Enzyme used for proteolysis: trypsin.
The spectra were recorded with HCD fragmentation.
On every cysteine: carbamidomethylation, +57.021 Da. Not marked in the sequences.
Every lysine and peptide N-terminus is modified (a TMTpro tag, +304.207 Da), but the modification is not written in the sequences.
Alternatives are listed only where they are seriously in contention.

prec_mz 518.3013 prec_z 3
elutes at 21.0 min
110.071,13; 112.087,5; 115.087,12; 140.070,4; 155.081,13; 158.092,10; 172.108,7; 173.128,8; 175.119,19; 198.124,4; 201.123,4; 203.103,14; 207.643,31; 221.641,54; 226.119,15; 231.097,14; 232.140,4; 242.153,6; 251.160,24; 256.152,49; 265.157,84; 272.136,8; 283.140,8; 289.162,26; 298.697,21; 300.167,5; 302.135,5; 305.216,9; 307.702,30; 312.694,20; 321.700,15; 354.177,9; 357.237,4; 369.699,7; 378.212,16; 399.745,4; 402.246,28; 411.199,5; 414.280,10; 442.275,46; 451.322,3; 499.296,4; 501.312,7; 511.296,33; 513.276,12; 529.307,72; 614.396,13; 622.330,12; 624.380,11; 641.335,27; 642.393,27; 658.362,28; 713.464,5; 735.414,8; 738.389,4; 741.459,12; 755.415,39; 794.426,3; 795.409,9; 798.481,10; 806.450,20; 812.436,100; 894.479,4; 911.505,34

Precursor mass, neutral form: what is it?
The calculation (m/z − 1.00728) × 3 returns 1551.882 Da.

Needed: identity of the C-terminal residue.
That is arginine (R).

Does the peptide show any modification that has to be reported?
The answer is no.

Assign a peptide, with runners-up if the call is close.
HSLVGPQQLGGR
Est. probability: 0.99
Other candidates: none found

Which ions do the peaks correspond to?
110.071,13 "imm(H)"; 112.087,5 "imm(R-NH3)"; 115.087,12 "?"; 140.070,4 "?"; 155.081,13 "internal GP"; 158.092,10 "y(1)-NH3"; 172.108,7 "?"; 173.128,8 "internal SL-CO"; 175.119,19 "y(1)"; 198.124,4 "internal PQ-CO"; 201.123,4 "internal SL"; 203.103,14 "?"; 207.643,31 "?"; 221.641,54 "b(1)^2+"; 226.119,15 "internal PQ"; 231.097,14 "?"; 232.140,4 "y(2)"; 242.153,6 "?"; 251.160,24 "?"; 256.152,49 "b(2)-H2O^2+"; 265.157,84 "b(2)^2+"; 272.136,8 "y(3)-NH3"; 283.140,8 "internal GPQ"; 289.162,26 "y(3)"; 298.697,21 "?"; 300.167,5 "?"; 302.135,5 "?"; 305.216,9 "intact tag"; 307.702,30 "?"; 312.694,20 "b(3)-H2O^2+"; 321.700,15 "b(3)^2+"; 354.177,9 "internal PQQ"; 357.237,4 "?"; 369.699,7 "y(7)-NH3^2+"; 378.212,16 "y(7)^2+"; 399.745,4 "b(5)^2+"; 402.246,28 "y(4)"; 411.199,5 "internal GPQQ"; 414.280,10 "a(1)"; 442.275,46 "b(1)"; 451.322,3 "?"; 499.296,4 "?"; 501.312,7 "a(2)"; 511.296,33 "b(2)-H2O"; 513.276,12 "y(5)-NH3"; 529.307,72 "b(2)"; 614.396,13 "a(3)"; 622.330,12 "?"; 624.380,11 "b(3)-H2O"; 641.335,27 "y(6)-NH3"; 642.393,27 "b(3)"; 658.362,28 "y(6)"; 713.464,5 "a(4)"; 735.414,8 "?"; 738.389,4 "y(7)-NH3"; 741.459,12 "b(4)"; 755.415,39 "y(7)"; 794.426,3 "?"; 795.409,9 "y(8)-NH3"; 798.481,10 "b(5)"; 806.450,20 "?"; 812.436,100 "y(8)"; 894.479,4 "y(9)-NH3"; 911.505,34 "y(9)"